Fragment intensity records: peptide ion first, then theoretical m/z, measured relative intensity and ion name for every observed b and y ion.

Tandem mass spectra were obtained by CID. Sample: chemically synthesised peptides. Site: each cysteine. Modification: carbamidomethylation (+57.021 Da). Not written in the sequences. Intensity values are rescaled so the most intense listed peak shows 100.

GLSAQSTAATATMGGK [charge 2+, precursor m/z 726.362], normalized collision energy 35
mass=258.145, height=10.2 b3
mass=261.156, height=8.3 y3
mass=329.182, height=13.0 b4
mass=392.196, height=17.2 y4
mass=457.241, height=29.4 b5
mass=493.244, height=48.5 y5
mass=498.245, height=7.1 y11++
mass=544.273, height=14.6 b6
mass=562.274, height=7.1 y12++
mass=564.281, height=46.0 y6
mass=597.793, height=18.8 y13++
mass=641.309, height=49.5 y14++
mass=645.320, height=16.1 b7
mass=665.329, height=71.6 y7
mass=697.851, height=95.0 y15++
mass=736.366, height=88.4 y8
mass=787.394, height=21.2 b9
mass=807.403, height=69.5 y9
mass=888.442, height=17.2 b10
mass=908.451, height=66.4 y10
mass=959.479, height=29.0 b11
mass=995.483, height=100.0 y11
mass=1060.527, height=9.4 b12
mass=1123.541, height=39.6 y12
mass=1191.567, height=9.5 b13
mass=1194.578, height=8.0 y13
mass=1248.589, height=8.3 b14
mass=1281.610, height=3.8 y14
mass=1305.610, height=8.5 b15

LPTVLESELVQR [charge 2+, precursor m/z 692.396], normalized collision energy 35
mass=211.144, height=2.0 b2
mass=303.178, height=13.1 y2
mass=312.192, height=5.4 b3
mass=366.206, height=0.6 y6++
mass=402.246, height=21.8 y3
mass=411.260, height=25.2 b4
mass=487.269, height=3.0 y8++
mass=515.330, height=22.9 y4
mass=524.344, height=14.1 b5
mass=536.803, height=1.0 y9++
mass=587.327, height=3.3 y10++
mass=635.854, height=57.8 y11++
mass=644.373, height=21.4 y5
mass=653.387, height=21.4 b6
mass=731.405, height=68.8 y6
mass=740.419, height=3.7 b7
mass=860.447, height=92.5 y7
mass=869.461, height=10.5 b8
mass=973.531, height=100.0 y8
mass=982.546, height=11.6 b9
mass=1072.600, height=24.1 y9
mass=1081.614, height=8.6 b10
mass=1173.647, height=27.3 y10
mass=1209.672, height=5.8 b11
mass=1270.700, height=2.3 y11

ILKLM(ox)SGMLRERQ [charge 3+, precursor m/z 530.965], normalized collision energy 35
mass=147.076, height=0.1 y1
mass=152.092, height=0.2 y2++
mass=227.175, height=8.2 b2
mass=303.178, height=3.5 y2
mass=308.199, height=0.3 b5++
mass=351.206, height=1.1 y5++
mass=355.270, height=6.7 b3
mass=380.225, height=1.0 b7++
mass=416.727, height=25.8 y6++
mass=432.220, height=2.9 y3
mass=445.237, height=4.2 y7++
mass=468.354, height=13.5 b4
mass=488.753, height=37.5 y8++
mass=502.288, height=3.0 b9++
mass=562.271, height=53.0 y9++
mass=580.338, height=1.6 b10++
mass=588.321, height=10.3 y4
mass=615.390, height=1.3 b5
mass=618.813, height=88.8 y10++
mass=644.859, height=3.8 b11++
mass=682.860, height=100.0 y11++
mass=701.405, height=3.8 y5
mass=702.422, height=5.2 b6
mass=722.910, height=43.9 b12++
mass=739.403, height=15.1 y12++
mass=759.443, height=1.0 b7
mass=832.446, height=2.8 y6
mass=976.499, height=0.8 y8
mass=1003.568, height=0.2 b9

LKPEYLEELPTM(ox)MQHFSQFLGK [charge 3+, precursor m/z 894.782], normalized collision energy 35
mass=340.192, height=2.6 y6++
mass=413.727, height=2.1 y7++
mass=437.239, height=2.8 b7++
mass=464.287, height=12.1 y4
mass=558.303, height=5.3 b9++
mass=592.345, height=4.1 y5
mass=631.345, height=10.7 b5
mass=657.353, height=8.2 b11++
mass=679.377, height=28.3 y6
mass=685.323, height=8.2 y11++
mass=730.871, height=9.9 b12++
mass=744.429, height=15.4 b6
mass=784.373, height=55.4 y13++
mass=826.446, height=44.4 y7
mass=840.915, height=55.1 y14++
mass=860.420, height=4.1 b14++
mass=873.472, height=100.0 b7
mass=905.437, height=32.2 y15++
mass=928.950, height=3.5 b15++
mass=963.505, height=16.9 y8
mass=1002.484, height=22.2 b16++
mass=1002.514, height=22.2 b8
mass=1026.500, height=70.1 y17++
mass=1091.563, height=10.4 y9
mass=1110.029, height=10.8 b18++
mass=1115.598, height=29.9 b9
mass=1183.563, height=4.0 b19++
mass=1212.651, height=39.6 b10
mass=1222.604, height=95.7 y10
mass=1240.105, height=15.9 b20++
mass=1268.616, height=13.7 b21++
mass=1460.734, height=2.4 b12
mass=1470.687, height=7.8 y12
mass=1567.740, height=26.0 y13
mass=1809.866, height=3.7 y15

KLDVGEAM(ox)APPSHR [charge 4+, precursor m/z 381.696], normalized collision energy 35
mass=133.741, height=0.4 y3+++
mass=166.092, height=0.5 y4+++
mass=175.119, height=10.1 y1
mass=179.110, height=0.9 b3++
mass=198.443, height=1.3 y5+++
mass=200.109, height=3.0 y3++
mass=222.122, height=2.2 y6+++
mass=228.644, height=2.7 b4++
mass=242.186, height=4.3 b2
mass=248.635, height=5.7 y4++
mass=257.155, height=16.0 b5++
mass=271.134, height=20.7 y7+++
mass=294.813, height=81.6 y8+++
mass=297.161, height=35.4 y5++
mass=312.178, height=5.2 y2
mass=321.676, height=15.8 b6++
mass=332.680, height=70.6 y6++
mass=357.195, height=90.4 b7++
mass=357.213, height=90.4 b3
mass=389.857, height=3.4 y11+++
mass=399.210, height=6.0 y3
mass=406.198, height=81.0 y7++
mass=428.200, height=5.7 y12+++
mass=430.713, height=31.9 b8++
mass=441.716, height=61.5 y8++
mass=450.555, height=36.9 b13+++
mass=456.282, height=47.8 b4
mass=465.894, height=100.0 y13+++
mass=496.263, height=9.3 y4
mass=506.237, height=24.6 y9++
mass=513.303, height=20.3 b5
mass=534.748, height=17.4 y10++
mass=563.284, height=2.4 b11++
mass=584.282, height=2.4 y11++
mass=593.315, height=8.2 y5
mass=642.346, height=33.8 b6
mass=664.353, height=1.2 y6
mass=675.330, height=0.5 b13++
mass=698.338, height=0.1 y13++
mass=713.383, height=6.4 b7
mass=811.388, height=0.1 y7
mass=860.418, height=0.2 b8

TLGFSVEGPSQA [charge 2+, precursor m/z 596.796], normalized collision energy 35
mass=215.139, height=1.3 b2
mass=272.160, height=0.9 b3
mass=402.198, height=5.2 y4
mass=459.220, height=27.0 y5
mass=506.261, height=4.5 b5
mass=588.262, height=100.0 y6
mass=605.329, height=10.1 b6
mass=687.331, height=2.6 y7
mass=734.372, height=29.3 b7
mass=774.363, height=2.3 y8
mass=791.393, height=5.3 b8
mass=975.478, height=2.4 b10
mass=978.453, height=1.6 y10
mass=1103.537, height=1.4 b11

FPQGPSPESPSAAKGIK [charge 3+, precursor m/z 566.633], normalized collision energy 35
mass=223.160, height=0.1 y4++
mass=245.128, height=8.3 b2
mass=258.679, height=0.8 y5++
mass=260.197, height=0.4 y2
mass=294.197, height=1.4 y6++
mass=317.218, height=4.7 y3
mass=337.713, height=2.4 y7++
mass=373.187, height=9.1 b3
mass=386.240, height=81.4 y8++
mass=429.756, height=75.7 y9++
mass=430.208, height=75.7 b4
mass=445.313, height=3.1 y4
mass=494.277, height=3.2 y10++
mass=516.350, height=12.5 y5
mass=527.261, height=1.9 b5
mass=542.803, height=52.1 y11++
mass=586.320, height=4.2 y12++
mass=587.388, height=15.2 y6
mass=614.293, height=23.0 b6
mass=634.846, height=33.8 y13++
mass=663.357, height=100.0 y14++
mass=674.420, height=28.0 y7
mass=691.341, height=1.1 b14++
mass=711.346, height=4.1 b7
mass=719.852, height=34.2 b15++
mass=727.386, height=47.9 y15++
mass=771.472, height=54.9 y8
mass=775.912, height=19.2 y16++
mass=776.394, height=19.2 b16++
mass=840.389, height=51.8 b8
mass=858.504, height=15.7 y9
mass=927.421, height=29.1 b9
mass=987.547, height=2.1 y10
mass=1024.473, height=0.1 b10
mass=1084.600, height=1.7 y11
mass=1111.505, height=1.2 b11
mass=1171.632, height=0.1 y12
mass=1182.543, height=0.7 b12
mass=1253.580, height=1.8 b13
mass=1268.684, height=0.1 y13
mass=1325.706, height=0.3 y14
mass=1438.696, height=0.1 b15

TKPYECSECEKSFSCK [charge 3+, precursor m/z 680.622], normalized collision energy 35
mass=197.591, height=0.1 y3++
mass=230.150, height=2.5 b2
mass=271.126, height=0.1 y4++
mass=307.143, height=0.2 y2
mass=310.158, height=0.1 b5++
mass=314.642, height=0.1 y5++
mass=327.203, height=0.1 b3
mass=378.689, height=0.3 y6++
mass=390.173, height=0.2 b6++
mass=394.175, height=0.4 y3
mass=433.689, height=0.1 b7++
mass=443.210, height=0.1 y7++
mass=490.266, height=0.2 b4
mass=498.211, height=0.1 b8++
mass=523.226, height=0.5 y8++
mass=541.244, height=0.3 y4
mass=587.747, height=0.3 y9++
mass=619.309, height=1.0 b5
mass=628.276, height=1.3 y5
mass=631.263, height=0.6 y10++
mass=642.747, height=0.4 b10++
mass=711.278, height=1.0 y11++
mass=750.311, height=0.1 b12++
mass=756.371, height=0.4 y6
mass=775.800, height=1.6 y12++
mass=779.339, height=0.1 b6
mass=823.845, height=0.1 b13++
mass=857.331, height=1.8 y13++
mass=866.371, height=0.1 b7
mass=867.361, height=0.4 b14++
mass=885.413, height=0.2 y7
mass=905.858, height=100.0 y14++
mass=947.376, height=0.5 b15++
mass=995.414, height=0.3 b8
mass=1045.444, height=0.3 y8
mass=1155.445, height=0.1 b9
mass=1174.487, height=0.1 y9
mass=1261.519, height=0.2 y10
mass=1284.487, height=0.2 b10
mass=1421.549, height=0.1 y11
mass=1550.592, height=0.1 y12
mass=1646.682, height=0.1 b13

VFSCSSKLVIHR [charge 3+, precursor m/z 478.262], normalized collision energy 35
mass=175.119, height=5.0 y1
mass=213.135, height=2.9 y3++
mass=247.144, height=8.2 b2
mass=312.178, height=6.1 y2
mass=319.211, height=2.1 y5++
mass=334.176, height=1.7 b3
mass=398.687, height=6.2 b7++
mass=425.262, height=26.6 y3
mass=426.774, height=5.7 y7++
mass=455.229, height=17.9 b8++
mass=470.290, height=47.0 y8++
mass=494.207, height=2.0 b4
mass=504.763, height=2.7 b9++
mass=524.330, height=6.9 y4
mass=550.306, height=10.4 y9++
mass=561.305, height=5.6 b10++
mass=581.239, height=2.0 b5
mass=593.822, height=100.0 y10++
mass=629.834, height=6.8 b11++
mass=637.414, height=2.5 y5
mass=667.356, height=26.3 y11++
mass=668.271, height=7.8 b6
mass=765.509, height=0.5 y6
mass=796.366, height=1.1 b7
mass=852.541, height=0.6 y7
mass=909.450, height=3.4 b8
mass=1008.518, height=0.8 b9
mass=1121.602, height=0.2 b10

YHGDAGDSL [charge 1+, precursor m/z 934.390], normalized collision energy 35
mass=301.130, height=23.8 b2
mass=334.161, height=0.5 y3
mass=358.151, height=4.3 b3
mass=391.182, height=1.0 y4
mass=462.219, height=6.4 y5
mass=473.178, height=17.2 b4
mass=544.215, height=24.3 b5
mass=577.246, height=0.5 y6
mass=601.237, height=17.8 b6
mass=634.268, height=32.3 y7
mass=716.263, height=100.0 b7
mass=771.327, height=23.1 y8
mass=803.295, height=47.7 b8